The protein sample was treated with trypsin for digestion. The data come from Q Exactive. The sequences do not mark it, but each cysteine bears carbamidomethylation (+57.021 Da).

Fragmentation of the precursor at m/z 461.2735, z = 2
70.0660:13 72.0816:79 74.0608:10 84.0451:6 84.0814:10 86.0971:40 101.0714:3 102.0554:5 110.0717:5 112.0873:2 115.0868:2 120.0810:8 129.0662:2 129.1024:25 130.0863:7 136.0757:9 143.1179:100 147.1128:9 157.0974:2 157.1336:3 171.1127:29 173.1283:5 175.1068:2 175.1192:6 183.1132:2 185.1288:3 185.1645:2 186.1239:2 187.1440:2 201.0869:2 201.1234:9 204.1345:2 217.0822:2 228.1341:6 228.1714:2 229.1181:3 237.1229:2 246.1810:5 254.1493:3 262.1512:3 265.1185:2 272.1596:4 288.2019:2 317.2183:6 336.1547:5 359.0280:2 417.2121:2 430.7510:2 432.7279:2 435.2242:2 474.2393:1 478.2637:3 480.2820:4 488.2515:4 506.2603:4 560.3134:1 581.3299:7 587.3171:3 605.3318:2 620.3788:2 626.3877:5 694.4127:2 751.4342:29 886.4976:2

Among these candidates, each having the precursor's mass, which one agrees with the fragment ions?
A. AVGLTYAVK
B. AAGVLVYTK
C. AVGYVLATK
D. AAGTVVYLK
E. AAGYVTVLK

A fits best.

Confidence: 99%
Identified fragments:
  72.0816 imm. V
  74.0608 imm. T
  84.0814 imm. K-NH3
  86.0971 imm. L/I
  129.1024 y1-H2O
  130.0863 y1-NH3
  136.0757 imm. Y
  143.1179 a2
  147.1128 y1
  157.0974 internal VG
  171.1127 b2
  228.1341 b3
  228.1714 y2-H2O
  237.1229 internal TY-CO
  246.1810 y2
  254.1493 internal GLT-H2O
  265.1185 internal TY
  272.1596 internal GLT
  317.2183 y3
  336.1547 internal TYA
  435.2242 internal GLTY
  480.2820 y4
  581.3299 y5
  587.3171 b6-H2O
  605.3318 b6
  694.4127 y6
  751.4342 y7